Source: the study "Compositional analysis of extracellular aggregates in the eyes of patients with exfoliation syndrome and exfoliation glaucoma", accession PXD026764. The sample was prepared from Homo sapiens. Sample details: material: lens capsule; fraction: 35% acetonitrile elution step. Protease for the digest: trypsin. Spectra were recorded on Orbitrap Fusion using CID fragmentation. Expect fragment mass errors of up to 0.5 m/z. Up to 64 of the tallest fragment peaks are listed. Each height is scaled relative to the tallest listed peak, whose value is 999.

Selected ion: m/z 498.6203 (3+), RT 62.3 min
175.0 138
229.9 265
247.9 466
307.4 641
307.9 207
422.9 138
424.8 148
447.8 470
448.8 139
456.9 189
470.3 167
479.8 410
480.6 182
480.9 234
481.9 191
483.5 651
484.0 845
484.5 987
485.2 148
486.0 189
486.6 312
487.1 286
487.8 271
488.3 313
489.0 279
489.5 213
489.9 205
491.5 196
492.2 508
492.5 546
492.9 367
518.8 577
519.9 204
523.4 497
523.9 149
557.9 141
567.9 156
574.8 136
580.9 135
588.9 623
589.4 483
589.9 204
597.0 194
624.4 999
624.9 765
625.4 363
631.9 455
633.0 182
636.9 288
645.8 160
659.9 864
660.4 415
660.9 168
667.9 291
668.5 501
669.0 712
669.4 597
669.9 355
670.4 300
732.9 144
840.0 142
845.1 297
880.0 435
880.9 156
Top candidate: (tmt)-LRDFTLAMAAR, secure
Elemental formula: C63[13C]4H113N18[15N]O17S | Intensity explained: 31% | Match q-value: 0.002 | Order not shown by the fragments: L1-D3
Labelled peaks: y4 at 447.8; y5 at 518.8; y6 at 631.9; y7 at 732.9; y8 at 880.0; b3 2+ at 307.4; b6 2+ at 488.3; b7 2+ at 523.4; b8 2+ at 588.9; b9 2+ at 624.4; b10 2+ at 660.4; b3-NH3 at 597.0; precursor-H2O 3+ at 492.5; y4 iso1 at 448.8; y5 iso1 at 519.9; y6 iso1 at 633.0; y8 iso1 at 880.9